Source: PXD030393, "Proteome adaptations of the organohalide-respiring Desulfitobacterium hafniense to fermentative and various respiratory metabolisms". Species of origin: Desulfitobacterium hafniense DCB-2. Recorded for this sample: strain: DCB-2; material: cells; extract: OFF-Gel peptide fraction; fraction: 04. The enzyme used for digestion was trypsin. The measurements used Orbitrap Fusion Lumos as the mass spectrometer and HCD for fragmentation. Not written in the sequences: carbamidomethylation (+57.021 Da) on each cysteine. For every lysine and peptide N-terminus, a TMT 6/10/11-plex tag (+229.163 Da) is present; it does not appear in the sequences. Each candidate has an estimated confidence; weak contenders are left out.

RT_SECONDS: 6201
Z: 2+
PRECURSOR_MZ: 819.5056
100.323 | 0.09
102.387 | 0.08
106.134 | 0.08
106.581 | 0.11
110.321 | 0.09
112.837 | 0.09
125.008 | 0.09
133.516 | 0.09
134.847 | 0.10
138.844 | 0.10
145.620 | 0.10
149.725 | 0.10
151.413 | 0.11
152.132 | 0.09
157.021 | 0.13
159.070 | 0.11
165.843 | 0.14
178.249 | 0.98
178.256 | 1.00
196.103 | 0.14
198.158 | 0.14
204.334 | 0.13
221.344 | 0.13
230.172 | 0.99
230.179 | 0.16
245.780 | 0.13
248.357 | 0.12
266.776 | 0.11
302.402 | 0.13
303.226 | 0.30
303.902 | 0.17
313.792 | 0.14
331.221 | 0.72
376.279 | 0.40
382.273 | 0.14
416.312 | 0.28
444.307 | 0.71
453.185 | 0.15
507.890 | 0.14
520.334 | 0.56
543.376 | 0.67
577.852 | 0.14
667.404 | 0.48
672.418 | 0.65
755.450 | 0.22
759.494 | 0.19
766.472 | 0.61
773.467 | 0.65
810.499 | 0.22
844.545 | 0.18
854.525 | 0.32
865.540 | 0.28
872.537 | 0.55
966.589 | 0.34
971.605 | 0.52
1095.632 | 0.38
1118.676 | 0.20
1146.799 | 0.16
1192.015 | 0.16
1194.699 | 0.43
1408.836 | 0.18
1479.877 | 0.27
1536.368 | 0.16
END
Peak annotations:
- whole tag, 230.172
- a1, 303.226
- b1, 331.221
- y1, 376.279
- a2, 416.312
- b2, 444.307
- y3, 520.334
- b3, 543.376
- y4, 667.404
- b4, 672.418
- b5-H2O, 755.450
- y5, 766.472
- b5, 773.467
- precursor-H2O++, 810.499
- a6, 844.545
- b6-H2O, 854.525
- y6, 865.540
- b6, 872.537
- y7, 966.589
- b7, 971.605
- y8, 1095.632
- b8, 1118.676
- y9, 1194.699
Top candidate: TLVETVVFSGK 99%
Chemical formula: C70[13C]8H130N14[15N]2O21; Precursor error: +9.8 ppm; Matched intensity: 61%; Backbone bonds with an ion: 9 of 10; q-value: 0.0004; Source protein: Efflux transporter, RND family, MFP subunit (Dhaf_4521, B8FWM4); Species: Desulfitobacterium hafniense; Neutral mass: 1636.997 Da